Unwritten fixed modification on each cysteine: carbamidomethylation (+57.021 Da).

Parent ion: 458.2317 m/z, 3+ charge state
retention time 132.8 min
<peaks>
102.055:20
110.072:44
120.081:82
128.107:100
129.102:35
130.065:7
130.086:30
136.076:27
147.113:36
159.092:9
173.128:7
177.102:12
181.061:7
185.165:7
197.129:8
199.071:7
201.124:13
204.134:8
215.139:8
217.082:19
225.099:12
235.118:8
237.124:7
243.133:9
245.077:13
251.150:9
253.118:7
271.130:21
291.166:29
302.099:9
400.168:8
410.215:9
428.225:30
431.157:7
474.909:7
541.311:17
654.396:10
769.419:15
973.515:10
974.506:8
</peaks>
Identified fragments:
y1 +K: 147.113
y2 +G: 204.134
y3 +S: 291.166
y4 +H: 428.225
y5 +L: 541.311
y6 +L: 654.396
y7 +D: 769.419
y9 +GF: 973.515
y1-NH3: 130.086
y4-H2O: 410.215
a1: 129.102
internal-HS: 225.099
internal-LH: 251.150
immonium E: 102.055
immonium H: 110.072
immonium F: 120.081
Proposed sequence: [Carbamyl]-INEGFDLLHSGK - very likely, 90%
Mods: carbamylation on the N-terminus | Chemical formula: C60H93N17O20 | Calculated monoisotopic mass: 1371.6783 Da | Precursor mass error: -3.6 ppm | Bonds covered: 8 of 11 | Observed mass: 1371.673 Da | Stretches of unproven order: I1-E3, G4-F5

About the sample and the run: The sample analysed here came from Homo sapiens. Recorded for this sample: method: Q Exactive, LC-MS/MS. enzyme=trypsin. Frag. method: HCD.